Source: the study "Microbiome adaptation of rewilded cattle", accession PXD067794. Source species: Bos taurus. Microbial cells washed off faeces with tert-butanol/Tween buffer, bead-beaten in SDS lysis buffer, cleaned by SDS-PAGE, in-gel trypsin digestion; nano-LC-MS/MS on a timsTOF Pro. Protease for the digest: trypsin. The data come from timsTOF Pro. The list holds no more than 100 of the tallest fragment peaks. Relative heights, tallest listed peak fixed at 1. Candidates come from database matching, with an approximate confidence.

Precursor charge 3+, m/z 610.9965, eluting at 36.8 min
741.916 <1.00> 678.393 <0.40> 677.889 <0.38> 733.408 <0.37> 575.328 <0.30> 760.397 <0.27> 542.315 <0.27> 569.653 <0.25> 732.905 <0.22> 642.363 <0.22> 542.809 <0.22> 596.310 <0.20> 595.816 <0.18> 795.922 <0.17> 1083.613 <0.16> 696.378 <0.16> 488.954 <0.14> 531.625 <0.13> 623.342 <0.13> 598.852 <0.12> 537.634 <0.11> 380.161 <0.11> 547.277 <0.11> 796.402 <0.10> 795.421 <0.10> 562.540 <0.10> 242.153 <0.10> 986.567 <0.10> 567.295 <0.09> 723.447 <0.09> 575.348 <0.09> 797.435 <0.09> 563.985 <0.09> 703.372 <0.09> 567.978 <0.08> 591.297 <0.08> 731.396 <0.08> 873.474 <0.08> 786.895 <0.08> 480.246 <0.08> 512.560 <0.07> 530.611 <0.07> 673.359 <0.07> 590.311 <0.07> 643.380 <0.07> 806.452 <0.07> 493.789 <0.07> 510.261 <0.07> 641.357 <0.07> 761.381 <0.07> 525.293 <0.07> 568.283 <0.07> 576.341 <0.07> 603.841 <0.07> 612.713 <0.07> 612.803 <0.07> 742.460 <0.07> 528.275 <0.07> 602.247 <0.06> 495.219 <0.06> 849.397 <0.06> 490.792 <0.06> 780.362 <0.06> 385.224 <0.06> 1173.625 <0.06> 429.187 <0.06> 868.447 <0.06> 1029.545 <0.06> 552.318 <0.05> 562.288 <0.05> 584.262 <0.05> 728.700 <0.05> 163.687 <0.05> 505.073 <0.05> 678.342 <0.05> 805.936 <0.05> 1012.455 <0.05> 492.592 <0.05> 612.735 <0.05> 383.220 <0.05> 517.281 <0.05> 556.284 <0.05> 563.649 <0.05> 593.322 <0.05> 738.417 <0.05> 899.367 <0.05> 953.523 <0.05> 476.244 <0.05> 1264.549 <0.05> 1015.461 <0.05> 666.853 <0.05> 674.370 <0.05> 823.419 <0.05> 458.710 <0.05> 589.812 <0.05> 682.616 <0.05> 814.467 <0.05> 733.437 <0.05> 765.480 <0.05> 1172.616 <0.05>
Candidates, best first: none found